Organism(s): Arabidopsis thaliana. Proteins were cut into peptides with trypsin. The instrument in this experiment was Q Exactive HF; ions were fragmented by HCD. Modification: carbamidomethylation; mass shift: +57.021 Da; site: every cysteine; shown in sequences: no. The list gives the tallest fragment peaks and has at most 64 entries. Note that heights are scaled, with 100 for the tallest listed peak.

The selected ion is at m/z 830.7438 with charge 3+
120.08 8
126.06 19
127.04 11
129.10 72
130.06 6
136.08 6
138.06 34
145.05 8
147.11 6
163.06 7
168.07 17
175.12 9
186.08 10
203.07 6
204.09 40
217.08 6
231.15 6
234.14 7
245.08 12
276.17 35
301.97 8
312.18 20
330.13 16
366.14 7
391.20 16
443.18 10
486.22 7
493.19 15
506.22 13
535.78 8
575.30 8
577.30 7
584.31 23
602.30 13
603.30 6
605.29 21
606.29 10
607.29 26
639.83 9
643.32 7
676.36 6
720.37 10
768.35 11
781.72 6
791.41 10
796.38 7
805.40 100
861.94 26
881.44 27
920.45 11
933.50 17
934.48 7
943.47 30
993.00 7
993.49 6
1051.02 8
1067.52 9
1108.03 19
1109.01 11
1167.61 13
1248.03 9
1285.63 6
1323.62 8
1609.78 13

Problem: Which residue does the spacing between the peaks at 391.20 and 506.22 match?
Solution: The step is 115.02; aspartate (D) has residue mass 115.03 and matches it.

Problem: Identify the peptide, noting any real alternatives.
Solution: FKDDVYLPTDEPHGSIEATLSR
Probability: 0.99
Also possible: none found

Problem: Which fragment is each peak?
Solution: 120.08 -> imm. F, 136.08 -> imm. Y, 175.12 -> y(1), 217.08 -> TD internal, 245.08 -> DE internal, 276.17 -> b(2), 330.13 -> DDV internal, 391.20 -> b(3), 443.18 -> PTDE internal, 493.19 -> DDVY internal, 506.22 -> b(4), 535.78 -> y(10)^2, 575.30 -> y(11)-18^2, 577.30 -> a(5), 584.31 -> y(11)^2, 605.29 -> b(5), 639.83 -> y(12)-18^2, 676.36 -> y(6), 768.35 -> b(6), 781.72 -> y(21)^3, 796.38 -> y(15)-18^2, 805.40 -> y(15)^2, 861.94 -> y(16)^2, 881.44 -> b(7), 933.50 -> y(9), 943.47 -> y(17)^2, 993.00 -> y(18)^2, 1108.03 -> y(20)^2, 1167.61 -> y(11), 1323.62 -> b(11), 1609.78 -> y(15)
Probable co-eluting peptide: SDEDM[Oxidation]FEAIGNAMSK [z=2] - 147.11 -> y(1), 203.07 -> b(2), 234.14 -> y(2), 607.29 -> y(6), 720.37 -> y(7), 791.41 -> y(8), 920.45 -> y(9), 1067.52 -> y(10)